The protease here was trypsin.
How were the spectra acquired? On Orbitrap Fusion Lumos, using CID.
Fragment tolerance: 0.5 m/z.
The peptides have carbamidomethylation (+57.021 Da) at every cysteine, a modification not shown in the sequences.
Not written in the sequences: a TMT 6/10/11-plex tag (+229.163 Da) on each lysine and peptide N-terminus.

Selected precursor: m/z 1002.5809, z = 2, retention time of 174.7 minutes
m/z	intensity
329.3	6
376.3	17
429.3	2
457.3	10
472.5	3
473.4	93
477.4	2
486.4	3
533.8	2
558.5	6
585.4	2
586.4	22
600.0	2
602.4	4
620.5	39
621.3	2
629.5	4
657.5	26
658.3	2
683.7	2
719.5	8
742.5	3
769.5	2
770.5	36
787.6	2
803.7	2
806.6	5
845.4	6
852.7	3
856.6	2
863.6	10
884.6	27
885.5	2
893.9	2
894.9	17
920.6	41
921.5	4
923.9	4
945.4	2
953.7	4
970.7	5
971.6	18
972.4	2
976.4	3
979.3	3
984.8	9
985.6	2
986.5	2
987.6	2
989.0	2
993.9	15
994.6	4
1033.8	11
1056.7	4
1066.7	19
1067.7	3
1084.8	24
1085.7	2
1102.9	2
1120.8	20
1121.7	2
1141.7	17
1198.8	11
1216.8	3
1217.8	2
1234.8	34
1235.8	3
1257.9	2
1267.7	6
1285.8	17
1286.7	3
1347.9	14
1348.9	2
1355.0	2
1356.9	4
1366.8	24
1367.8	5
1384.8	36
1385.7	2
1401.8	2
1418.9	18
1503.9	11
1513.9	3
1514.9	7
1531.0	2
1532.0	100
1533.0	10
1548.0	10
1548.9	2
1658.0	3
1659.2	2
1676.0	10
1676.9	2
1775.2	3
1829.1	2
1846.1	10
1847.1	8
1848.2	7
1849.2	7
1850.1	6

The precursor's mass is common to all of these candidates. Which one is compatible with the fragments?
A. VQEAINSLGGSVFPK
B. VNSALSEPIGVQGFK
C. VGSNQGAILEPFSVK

A = VQEAINSLGGSVFPK.

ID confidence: high
Peaks accounted for:
b1 329.3
y1 376.3
b2 457.3
y2 473.4
a3 558.5
b3 586.4
y3-H2O 602.4
y3 620.5
y3 isotope 621.3
a4 629.5
b4 657.5
b4 isotope 658.3
y4 719.5
a5 742.5
b5 770.5
y5 806.6
a6 856.6
y6 863.6
b6 884.6
b6 isotope 885.5
y7 920.6
y7 isotope 921.5
b7-H2O 953.7
b7 971.6
b7 isotope 972.4
precursor-H2O^2+ 993.9
y8 1033.8
a8 1056.7
b8-H2O 1066.7
b8 1084.8
b8 isotope 1085.7
y9 1120.8
y9 isotope 1121.7
b9 1141.7
b10 1198.8
y10-H2O 1216.8
y10 1234.8
y10 isotope 1235.8
a11 1257.9
b11-H2O 1267.7
b11 1285.8
b11 isotope 1286.7
y11 1347.9
y11 isotope 1348.9
a12 1356.9
b12-H2O 1366.8
b12 1384.8
b12 isotope 1385.7
y12 1418.9
a13 1503.9
b13-H2O 1513.9
b13-NH3 1514.9
b13 1532.0
b13 isotope 1533.0
y13 1548.0
y13 isotope 1548.9
y14-H2O 1658.0
y14-H2O isotope 1659.2
y14 1676.0
y14 isotope 1676.9